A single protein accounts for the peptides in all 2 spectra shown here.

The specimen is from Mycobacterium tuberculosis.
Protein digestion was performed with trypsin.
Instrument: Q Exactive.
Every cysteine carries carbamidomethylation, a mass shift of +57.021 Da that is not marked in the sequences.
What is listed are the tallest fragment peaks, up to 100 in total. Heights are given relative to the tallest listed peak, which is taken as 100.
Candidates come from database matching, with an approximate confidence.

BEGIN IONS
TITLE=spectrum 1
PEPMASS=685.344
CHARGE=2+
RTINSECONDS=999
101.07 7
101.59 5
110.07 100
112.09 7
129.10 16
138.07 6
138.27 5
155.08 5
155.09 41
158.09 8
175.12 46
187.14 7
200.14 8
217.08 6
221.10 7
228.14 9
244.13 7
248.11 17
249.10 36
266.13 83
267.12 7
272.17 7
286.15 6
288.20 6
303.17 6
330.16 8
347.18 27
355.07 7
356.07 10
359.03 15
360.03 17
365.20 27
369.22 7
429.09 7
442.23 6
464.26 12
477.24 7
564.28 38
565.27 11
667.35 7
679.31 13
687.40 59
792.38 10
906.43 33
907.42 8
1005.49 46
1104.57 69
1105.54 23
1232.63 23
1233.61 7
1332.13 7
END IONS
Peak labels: 110.07 (H immonium), 266.13 (b2), 1104.57 (y11), 175.12 (y1), 1005.49 (y10), 564.28 (y6), 249.10 (b2-NH3), 906.43 (y9), 365.20 (b3), 347.18 (b3-H2O), 1232.63 (y12), 248.11 (b2-H2O), 679.31 (y7), 464.26 (b4), 792.38 (y8), 228.14 (internal QV), 158.09 (y1-NH3), 200.14 (internal QV-CO), 477.24 (y5), 112.09 (R-NH3 immonium), 101.07 (Q immonium)
Best candidate: HQVVNLDSSGASR
P(correct): 0.99

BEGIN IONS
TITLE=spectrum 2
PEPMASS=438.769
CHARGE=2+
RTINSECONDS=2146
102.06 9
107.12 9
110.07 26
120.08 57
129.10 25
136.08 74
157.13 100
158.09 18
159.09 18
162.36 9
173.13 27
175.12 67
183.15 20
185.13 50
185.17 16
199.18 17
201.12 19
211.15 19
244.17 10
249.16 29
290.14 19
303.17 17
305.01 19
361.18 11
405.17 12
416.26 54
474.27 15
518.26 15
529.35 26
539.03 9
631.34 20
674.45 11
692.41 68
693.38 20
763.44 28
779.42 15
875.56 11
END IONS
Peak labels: 157.13 (a2), 136.08 (Y immonium), 692.41 (y6), 175.12 (y1), 416.26 (y4), 185.13 (b2), 763.44 (y7), 529.35 (y5), 158.09 (y1-NH3), 303.17 (y3)
Best candidate: LAYILGAR
P(correct): 0.99

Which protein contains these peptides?
Phenolphthiocerol/phthiocerol polyketide synthase subunit C (ppsC, P96202).